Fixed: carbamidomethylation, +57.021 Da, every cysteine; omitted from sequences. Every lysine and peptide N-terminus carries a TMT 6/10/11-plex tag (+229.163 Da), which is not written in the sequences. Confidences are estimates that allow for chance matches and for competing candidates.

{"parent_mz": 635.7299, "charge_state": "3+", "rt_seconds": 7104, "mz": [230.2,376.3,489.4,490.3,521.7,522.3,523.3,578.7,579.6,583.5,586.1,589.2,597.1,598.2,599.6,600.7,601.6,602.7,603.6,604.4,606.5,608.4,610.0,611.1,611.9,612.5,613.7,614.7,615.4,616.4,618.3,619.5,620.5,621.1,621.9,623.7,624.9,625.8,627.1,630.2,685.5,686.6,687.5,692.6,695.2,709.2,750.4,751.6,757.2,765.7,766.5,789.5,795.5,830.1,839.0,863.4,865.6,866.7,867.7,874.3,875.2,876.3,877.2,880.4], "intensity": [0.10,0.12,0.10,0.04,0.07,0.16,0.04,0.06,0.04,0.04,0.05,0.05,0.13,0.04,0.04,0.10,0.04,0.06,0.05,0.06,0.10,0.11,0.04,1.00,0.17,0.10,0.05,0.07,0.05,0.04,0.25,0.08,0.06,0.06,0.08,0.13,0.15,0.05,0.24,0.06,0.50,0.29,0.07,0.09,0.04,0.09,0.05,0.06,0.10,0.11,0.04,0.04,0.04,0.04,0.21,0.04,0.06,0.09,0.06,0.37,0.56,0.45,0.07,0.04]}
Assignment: YENNLKPVLK 98%
PTMs: only the fixed ones; Molecular formula: C80[13C]12H152N17[15N]3O22; Share of listed intensity explained: 40%; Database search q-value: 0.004; Species: Mus musculus; Stretches of unproven order: P7-V8
Labelled peaks: 611.1 -> b6²⁺, 685.5 -> y4, 686.6 -> y4 M+1, 618.3 -> b3-H2O, 522.3 -> b2, 376.3 -> y1, 608.4 -> a3, 765.7 -> b9²⁺, 757.2 -> y9²⁺, 489.4 -> y2, 692.6 -> y8²⁺, 709.2 -> b8²⁺, 619.5 -> b3-H2O M+1, 750.4 -> b4, 863.4 -> b5, 523.3 -> b2 M+1

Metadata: The analysed material came from Mus musculus. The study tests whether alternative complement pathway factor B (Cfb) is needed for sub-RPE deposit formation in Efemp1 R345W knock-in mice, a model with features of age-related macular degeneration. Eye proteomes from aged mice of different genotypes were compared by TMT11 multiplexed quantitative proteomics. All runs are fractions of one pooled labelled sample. The protein sample was treated with trypsin for digestion. Measured on Orbitrap Fusion Lumos (CID). The fragment scans are low resolution (about ±0.5 m/z).